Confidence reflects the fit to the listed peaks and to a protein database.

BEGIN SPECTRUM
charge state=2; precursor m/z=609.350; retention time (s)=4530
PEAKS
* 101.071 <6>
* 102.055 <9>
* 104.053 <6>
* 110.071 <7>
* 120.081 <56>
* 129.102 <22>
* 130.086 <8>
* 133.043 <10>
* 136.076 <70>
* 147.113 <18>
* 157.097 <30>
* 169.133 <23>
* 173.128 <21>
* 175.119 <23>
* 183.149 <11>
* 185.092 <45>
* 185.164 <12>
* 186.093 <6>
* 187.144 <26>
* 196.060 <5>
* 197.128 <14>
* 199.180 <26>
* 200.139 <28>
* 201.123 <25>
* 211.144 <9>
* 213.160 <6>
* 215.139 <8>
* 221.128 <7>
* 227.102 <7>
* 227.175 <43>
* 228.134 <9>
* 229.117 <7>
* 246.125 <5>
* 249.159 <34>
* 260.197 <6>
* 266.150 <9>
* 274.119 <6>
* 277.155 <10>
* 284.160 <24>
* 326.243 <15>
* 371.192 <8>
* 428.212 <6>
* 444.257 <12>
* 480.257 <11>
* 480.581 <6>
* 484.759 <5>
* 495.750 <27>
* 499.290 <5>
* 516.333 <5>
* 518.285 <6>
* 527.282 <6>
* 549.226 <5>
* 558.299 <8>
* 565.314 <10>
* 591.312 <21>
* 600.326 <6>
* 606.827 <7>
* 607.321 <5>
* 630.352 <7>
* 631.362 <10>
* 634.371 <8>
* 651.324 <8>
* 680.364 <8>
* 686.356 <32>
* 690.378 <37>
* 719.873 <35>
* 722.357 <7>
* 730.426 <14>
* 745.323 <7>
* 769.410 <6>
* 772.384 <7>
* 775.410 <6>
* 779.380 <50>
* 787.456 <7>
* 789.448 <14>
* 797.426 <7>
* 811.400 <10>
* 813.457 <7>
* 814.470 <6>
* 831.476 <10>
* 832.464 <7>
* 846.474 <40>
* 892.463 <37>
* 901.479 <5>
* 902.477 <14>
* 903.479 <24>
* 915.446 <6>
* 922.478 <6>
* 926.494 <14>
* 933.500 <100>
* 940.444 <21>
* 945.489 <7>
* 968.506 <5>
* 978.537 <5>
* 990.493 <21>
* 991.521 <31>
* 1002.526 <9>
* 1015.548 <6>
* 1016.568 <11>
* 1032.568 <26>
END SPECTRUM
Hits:
* ILVIGANGFTGR (90%)
Mods: none
Monoisotopic mass: 1216.6928 Da
Precursor neutral mass: 1216.685 Da
Annotation:
120.081  imm. F
779.380  y8+
227.175  b2+
892.463  y9+
199.180  a2+
175.119  y1+
326.243  b3+
480.257  y4+
651.324  y6+
722.357  y7+
Probably mixed in: RLFVVDTFC(cam)GANPATR/3 at m/z 608.65, with y4+ 444.257, y5+ 558.299, y7+ 686.356, b6+ 730.426, b7+ 831.476, b8+ 978.537

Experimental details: Digestion: trypsin. Spectra were acquired by HCD fragmentation; the instrument was Orbitrap Exploris 480.